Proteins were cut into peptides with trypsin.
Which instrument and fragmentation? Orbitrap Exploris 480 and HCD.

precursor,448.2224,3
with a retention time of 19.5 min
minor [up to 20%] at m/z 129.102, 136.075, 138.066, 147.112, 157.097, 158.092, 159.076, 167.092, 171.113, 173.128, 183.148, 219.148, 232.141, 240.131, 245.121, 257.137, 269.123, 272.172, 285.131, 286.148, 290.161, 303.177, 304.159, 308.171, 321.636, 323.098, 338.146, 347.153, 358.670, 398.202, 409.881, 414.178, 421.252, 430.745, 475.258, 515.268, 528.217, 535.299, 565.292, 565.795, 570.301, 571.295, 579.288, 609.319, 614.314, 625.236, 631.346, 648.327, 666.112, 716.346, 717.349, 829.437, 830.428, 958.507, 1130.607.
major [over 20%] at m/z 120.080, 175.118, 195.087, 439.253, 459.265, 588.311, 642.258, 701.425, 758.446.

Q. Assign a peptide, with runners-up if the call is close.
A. HFENNLEGVQR
Estimated confidence: high

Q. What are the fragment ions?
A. 175.118 [y1] | 303.177 [y2] | 459.265 [y4] | 588.311 [y5] | 285.131 [b2] | 414.178 [b3] | 528.217 [b4] | 642.258 [b5] | 321.636 [b5++] | 158.092 [y1-NH3] | 286.148 [y2-NH3] | 570.301 [y5-H2O] | 625.236 [b5-NH3] | 257.137 [a2] | 120.080 [immonium F]